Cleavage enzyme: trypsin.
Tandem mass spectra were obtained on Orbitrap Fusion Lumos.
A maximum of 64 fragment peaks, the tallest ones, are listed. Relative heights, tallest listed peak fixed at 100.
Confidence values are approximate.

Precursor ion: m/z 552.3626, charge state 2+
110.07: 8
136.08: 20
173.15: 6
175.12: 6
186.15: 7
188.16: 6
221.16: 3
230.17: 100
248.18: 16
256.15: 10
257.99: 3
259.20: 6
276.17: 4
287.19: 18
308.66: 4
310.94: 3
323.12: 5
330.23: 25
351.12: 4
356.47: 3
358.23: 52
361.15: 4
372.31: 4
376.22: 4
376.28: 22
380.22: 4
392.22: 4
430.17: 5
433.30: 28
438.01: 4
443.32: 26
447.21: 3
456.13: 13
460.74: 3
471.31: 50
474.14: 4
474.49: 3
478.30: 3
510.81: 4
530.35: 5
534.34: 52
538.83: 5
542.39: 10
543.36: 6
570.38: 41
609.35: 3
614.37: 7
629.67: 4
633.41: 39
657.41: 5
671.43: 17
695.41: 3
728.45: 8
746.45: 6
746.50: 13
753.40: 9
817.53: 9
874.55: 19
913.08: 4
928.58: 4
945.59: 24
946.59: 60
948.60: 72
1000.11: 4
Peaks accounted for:
tag ion 230.17
y3 534.34
b2 358.23
b3 471.31
b4 570.38
y4 633.41
y2 433.30
a3 443.32
a2 330.23
y1 376.28
b1 287.19
b5 671.43
y5 746.50
a4 542.39
y6 817.53
b6 728.45
a1 259.20
parent-H2O(2+) 543.36
Candidates:
- (tmt)-GAIVTGK(tmt): firm
Mods: a TMT 6/10/11-plex tag on the N-terminus and a TMT 6/10/11-plex tag on K7
Theoretical neutral mass: 1102.7116 Da
Explained intensity: 56%
Source protein: Cadherin-22 (Cdh22, Q9WTP5)
Location: 446-452
Observed mass: 1102.711 Da